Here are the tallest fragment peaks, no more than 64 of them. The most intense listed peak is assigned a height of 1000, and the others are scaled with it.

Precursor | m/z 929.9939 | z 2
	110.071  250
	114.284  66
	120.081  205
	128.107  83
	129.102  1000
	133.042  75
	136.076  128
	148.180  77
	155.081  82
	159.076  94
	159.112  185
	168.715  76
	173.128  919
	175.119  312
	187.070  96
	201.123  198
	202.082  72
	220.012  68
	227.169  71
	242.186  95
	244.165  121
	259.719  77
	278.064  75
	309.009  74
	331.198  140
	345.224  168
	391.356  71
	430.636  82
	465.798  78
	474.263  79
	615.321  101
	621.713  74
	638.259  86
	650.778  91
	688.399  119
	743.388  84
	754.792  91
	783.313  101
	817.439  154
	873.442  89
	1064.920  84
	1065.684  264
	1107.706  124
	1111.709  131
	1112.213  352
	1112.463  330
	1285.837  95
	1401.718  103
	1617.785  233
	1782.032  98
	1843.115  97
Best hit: LKSEQDEVLETIEGLR
Confidence: very high
Calculated mass: 1857.9684 Da
Precursor mass error: +2.6 ppm
Matched intensity: 17%
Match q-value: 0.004
Observed mass: 1857.973 Da
Fragment matches:
- y1, 175.119
- y14, 1617.785
- y3, 345.224
- y7, 817.439
- y6, 688.399
- y12, 1401.718
- b2, 242.186
- y15^2+, 873.442
- y4, 474.263

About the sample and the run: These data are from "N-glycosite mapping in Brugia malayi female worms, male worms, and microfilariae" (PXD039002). Species: Brugia malayi. Recorded for this sample: material: whole worms; time: adult male; treatment: PNGase F deglycosylation in 18O water; extract: total tryptic peptides (no enrichment). The sample was digested using trypsin. The data come from Q Exactive.